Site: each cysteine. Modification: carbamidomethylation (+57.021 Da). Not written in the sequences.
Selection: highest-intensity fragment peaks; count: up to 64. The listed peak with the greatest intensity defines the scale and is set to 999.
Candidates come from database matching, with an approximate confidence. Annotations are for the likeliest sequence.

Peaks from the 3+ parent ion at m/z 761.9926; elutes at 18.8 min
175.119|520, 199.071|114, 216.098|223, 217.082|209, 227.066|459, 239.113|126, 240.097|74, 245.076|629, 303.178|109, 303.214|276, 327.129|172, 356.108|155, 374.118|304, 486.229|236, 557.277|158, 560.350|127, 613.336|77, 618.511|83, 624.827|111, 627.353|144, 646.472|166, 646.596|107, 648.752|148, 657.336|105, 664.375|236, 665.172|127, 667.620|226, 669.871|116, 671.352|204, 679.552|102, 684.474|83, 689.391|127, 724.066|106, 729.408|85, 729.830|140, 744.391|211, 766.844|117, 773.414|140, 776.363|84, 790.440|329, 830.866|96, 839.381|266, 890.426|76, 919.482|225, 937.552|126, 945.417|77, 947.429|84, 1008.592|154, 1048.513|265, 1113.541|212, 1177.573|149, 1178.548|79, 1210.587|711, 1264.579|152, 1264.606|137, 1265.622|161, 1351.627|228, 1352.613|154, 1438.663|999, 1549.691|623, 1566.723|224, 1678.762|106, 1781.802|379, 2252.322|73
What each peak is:
175.119,y1
303.214,y2
560.350,y4
689.391,y5
790.440,y6
919.482,y7
1048.513,y8
1177.573,y9
1264.606,y10
1351.627,y11
1438.663,y12
1566.723,y13
1781.802,y15
245.076,b2
374.118,b3
773.414,y6-NH3
1549.691,y13-NH3
839.381,y14-NH3^2
947.429,y16-NH3^2
227.066,b2-H2O
356.108,b3-H2O
217.082,a2
216.098,internal SQ
First choice: (+42.01)-SDEESQQSSSEEETEKEKR
ID confidence: secure
Molecular formula: C88H142N26O45; Monoisotopic mass: 2282.9622 Da; Mass error: -2.7 ppm; Matched intensity: 54%; Cleavages seen: 15 of 18; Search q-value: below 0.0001; Protein match: Putative troponin I (G4VGQ7); Measured neutral mass: 2282.956 Da; Order not fixed by the main ion series: S1-D2, S5-Q6, K16-E17

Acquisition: Sample species: Schistosoma mansoni. Sample conditions: material: male posterior third (back end); time: adult, 45 days after mouse infection; sex: male. Proteolysis: trypsin.